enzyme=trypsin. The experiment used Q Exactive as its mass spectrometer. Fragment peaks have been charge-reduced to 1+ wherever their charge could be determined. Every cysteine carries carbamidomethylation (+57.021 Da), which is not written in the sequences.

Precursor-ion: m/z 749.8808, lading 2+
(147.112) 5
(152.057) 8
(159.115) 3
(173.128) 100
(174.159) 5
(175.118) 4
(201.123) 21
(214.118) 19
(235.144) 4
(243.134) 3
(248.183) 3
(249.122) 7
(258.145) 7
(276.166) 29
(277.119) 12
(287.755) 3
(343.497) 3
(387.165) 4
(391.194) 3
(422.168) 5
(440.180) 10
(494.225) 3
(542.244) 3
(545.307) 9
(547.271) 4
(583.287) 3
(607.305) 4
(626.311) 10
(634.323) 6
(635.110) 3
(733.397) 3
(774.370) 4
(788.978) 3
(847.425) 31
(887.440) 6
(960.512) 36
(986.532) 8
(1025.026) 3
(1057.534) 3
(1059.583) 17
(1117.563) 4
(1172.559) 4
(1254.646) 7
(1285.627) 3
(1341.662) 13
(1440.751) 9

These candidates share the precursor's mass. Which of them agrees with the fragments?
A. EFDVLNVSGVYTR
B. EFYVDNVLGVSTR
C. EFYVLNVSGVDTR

Answer: C, EFYVLNVSGVDTR. Matched b and y ions per candidate: 3 for A, 6 for B and 10 for C.

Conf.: near certain, 99%
Fragment annotation: y1 (175.118) | a2 (249.122) | y2 (276.166) | b2 (277.119) | y3 (391.194) | b3-H2O (422.168) | b3 (440.180) | y6 (634.323) | y7 (733.397) | y8 (847.425) | y9 (960.512) | y10 (1059.583)